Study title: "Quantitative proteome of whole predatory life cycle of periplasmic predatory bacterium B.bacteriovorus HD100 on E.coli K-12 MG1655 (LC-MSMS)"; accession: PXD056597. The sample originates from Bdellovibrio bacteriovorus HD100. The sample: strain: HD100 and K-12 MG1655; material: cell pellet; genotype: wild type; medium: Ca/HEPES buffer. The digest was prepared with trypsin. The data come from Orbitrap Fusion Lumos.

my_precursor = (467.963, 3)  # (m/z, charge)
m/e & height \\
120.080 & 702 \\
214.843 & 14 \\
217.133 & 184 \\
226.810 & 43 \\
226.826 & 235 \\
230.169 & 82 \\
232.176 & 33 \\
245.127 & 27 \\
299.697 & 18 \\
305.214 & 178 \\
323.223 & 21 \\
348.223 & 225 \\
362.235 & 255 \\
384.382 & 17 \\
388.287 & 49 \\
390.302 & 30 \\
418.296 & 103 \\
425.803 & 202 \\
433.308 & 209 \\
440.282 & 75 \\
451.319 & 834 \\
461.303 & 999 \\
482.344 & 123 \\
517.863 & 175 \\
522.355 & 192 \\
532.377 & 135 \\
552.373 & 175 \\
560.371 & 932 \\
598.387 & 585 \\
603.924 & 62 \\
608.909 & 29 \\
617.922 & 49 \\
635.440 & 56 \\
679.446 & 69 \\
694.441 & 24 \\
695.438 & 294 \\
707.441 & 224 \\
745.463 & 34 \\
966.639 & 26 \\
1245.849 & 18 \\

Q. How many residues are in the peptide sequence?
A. Peptide length = 7 residues.

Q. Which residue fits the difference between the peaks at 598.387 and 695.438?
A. It works out to 97.051, which fits proline (P) (residue mass 97.053).

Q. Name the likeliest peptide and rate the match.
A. (+304.21)-GVVFPFK(+304.21) (prob. 0.95)

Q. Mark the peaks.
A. b_2 at 461.30, b_3 at 560.37, y_1 at 451.32, imm. F at 120.08, y_2 at 598.39, y_3 at 695.44, b_1 at 362.24, y_3++ at 348.22, b_4 at 707.44, a_2 at 433.31, int(FP-CO) at 217.13, cleaved tag at 305.21, a_3 at 532.38, a_4 at 679.45, int(FP) at 245.13, y_2++ at 299.70

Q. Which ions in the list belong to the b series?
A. b1, b2, b3 and b4.

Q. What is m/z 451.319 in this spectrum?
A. Peak at m/z 451.319, assigned y_1: the last residue (K), charge 1+.

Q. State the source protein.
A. Carbamoyl-phosphate synthase (carB, Q6MPJ5), residues 883 to 889.

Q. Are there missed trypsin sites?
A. None were missed.